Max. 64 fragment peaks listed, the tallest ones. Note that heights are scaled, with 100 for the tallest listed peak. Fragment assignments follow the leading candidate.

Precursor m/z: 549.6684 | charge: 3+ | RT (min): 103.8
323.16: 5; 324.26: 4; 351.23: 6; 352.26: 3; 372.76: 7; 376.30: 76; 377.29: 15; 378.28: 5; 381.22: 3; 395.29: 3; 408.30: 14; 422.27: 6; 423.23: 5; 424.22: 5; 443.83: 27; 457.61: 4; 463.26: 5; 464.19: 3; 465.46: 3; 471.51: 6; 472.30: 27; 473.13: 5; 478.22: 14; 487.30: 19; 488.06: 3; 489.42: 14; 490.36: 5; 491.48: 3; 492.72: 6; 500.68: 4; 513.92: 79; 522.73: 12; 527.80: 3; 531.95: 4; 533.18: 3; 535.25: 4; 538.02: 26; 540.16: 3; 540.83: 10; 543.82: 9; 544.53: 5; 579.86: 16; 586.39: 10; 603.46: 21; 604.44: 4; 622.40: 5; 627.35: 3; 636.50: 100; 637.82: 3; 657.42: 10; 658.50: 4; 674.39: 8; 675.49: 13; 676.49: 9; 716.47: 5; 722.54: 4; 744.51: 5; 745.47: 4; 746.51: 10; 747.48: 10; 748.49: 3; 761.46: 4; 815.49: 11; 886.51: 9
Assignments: 376.30 -> y1; 489.42 -> y2; 603.46 -> y3; 674.39 -> y4; 761.46 -> y5; 381.22 -> y5(2+); 531.95 -> y8(2+); 472.30 -> b2; 716.47 -> b4; 815.49 -> b5; 886.51 -> b6; 443.83 -> b6(2+); 487.30 -> b7(2+); 636.50 -> b10(2+); 586.39 -> y3-NH3; 657.42 -> y4-NH3; 513.92 -> b8-H2O(2+); 522.73 -> b8(2+) or y8-H2O(2+); 543.82 -> parent-H2O(3+); 377.29 -> y1 M+1; 473.13 -> b2 M+1; 490.36 -> y2 M+1; 604.44 -> y3 M+1; 658.50 -> y4-NH3 M+1
Suggested sequence: [+229.1629]-EILMVASANIK[+229.1629] - 99%
Mods: a TMT 6/10/11-plex tag on the N-terminus and a TMT 6/10/11-plex tag on K11 | Formula: C68[13C]8H133N15[15N]2O20S | Calculated monoisotopic mass: 1645.9843 Da | Matched intensity: 66% | Bonds covered: 9 of 10 | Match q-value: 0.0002 | Source protein: DNA-directed RNA polymerase I subunit RPA1 (POLR1A, O95602) | Protein positions: 1250-1260 | Observed mass: 1645.983 Da

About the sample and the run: The sample comes from Homo sapiens. Recorded for this sample: fraction: 2. Peptides were produced with trypsin as the protease. The instrument was Orbitrap Fusion Lumos, and the fragmentation method was CID. Fragment tolerance: 0.5 m/z.